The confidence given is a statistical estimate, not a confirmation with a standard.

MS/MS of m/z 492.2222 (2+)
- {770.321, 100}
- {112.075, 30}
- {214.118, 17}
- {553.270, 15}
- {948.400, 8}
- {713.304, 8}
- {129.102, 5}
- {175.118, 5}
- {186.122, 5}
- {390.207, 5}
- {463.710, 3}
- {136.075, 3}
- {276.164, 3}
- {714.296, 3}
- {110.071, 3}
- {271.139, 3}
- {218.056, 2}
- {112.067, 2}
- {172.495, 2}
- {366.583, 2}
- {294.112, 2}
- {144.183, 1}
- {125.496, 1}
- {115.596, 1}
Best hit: GK(+27.99)GC(+57.02)YNTR (prob. 90%)
Mods: formylation on K2 and carbamidomethylation on C4; Elemental formula: C39H62N14O14S; Calculated monoisotopic mass: 982.4291 Da; Precursor mass error: +0.8 ppm; Taxon: Homo sapiens; Neutral mass: 982.430 Da; Order not shown by the fragments: none
Fragment assignments: 175.118 is y1, 276.164 is y2, 390.207 is y3, 553.270 is y4, 713.304 is y5, 770.321 is y6, 463.710 is y7++, 214.118 is b2, 271.139 is b3, 186.122 is a2, 218.056 is int GC(+57.02), 136.075 is imm. Y

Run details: The sample analysed here came from Homo sapiens. Conditions of this sample: strain: HTR-8/SVneo; material: cell lysate; treatment: anti-HA immunoprecipitation; extract: anti-HA immunoprecipitate, in-gel tryptic digest. The digestion used trypsin. The measurements were made on Orbitrap Eclipse. Where isotope peaks gave a fragment's charge, it was converted to its singly charged m/z.